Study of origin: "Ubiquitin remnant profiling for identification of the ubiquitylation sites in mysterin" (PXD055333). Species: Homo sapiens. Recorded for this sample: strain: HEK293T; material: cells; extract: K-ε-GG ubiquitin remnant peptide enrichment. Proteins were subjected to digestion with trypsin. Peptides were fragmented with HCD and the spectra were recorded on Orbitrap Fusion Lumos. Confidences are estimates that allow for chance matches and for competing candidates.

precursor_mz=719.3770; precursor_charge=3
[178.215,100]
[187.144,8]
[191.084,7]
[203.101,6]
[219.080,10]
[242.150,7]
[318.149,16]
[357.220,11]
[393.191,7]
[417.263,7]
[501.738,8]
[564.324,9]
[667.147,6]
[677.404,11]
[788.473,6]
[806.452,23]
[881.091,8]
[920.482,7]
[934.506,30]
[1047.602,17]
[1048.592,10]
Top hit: M(ox)AVTFIGNSTAIQELFK(gg)R 90%
Formula: C95H154N26O29S | Monoisotopic mass: 2155.1096 Da | Precursor error: -0.2 ppm | Bonds covered: 8 of 17 | Protein match: Tubulin beta chain (TUBB, P07437) | Position in protein: 363-380 | Protein's organism: Homo sapiens | Neutral mass: 2155.109 Da
Labelled peaks: a2 191.084; b2 219.080; int IQ 242.150; b3 318.149; y2 417.263; y3 564.324; y4 677.404; y5 806.452; y6 934.506; y7 1047.602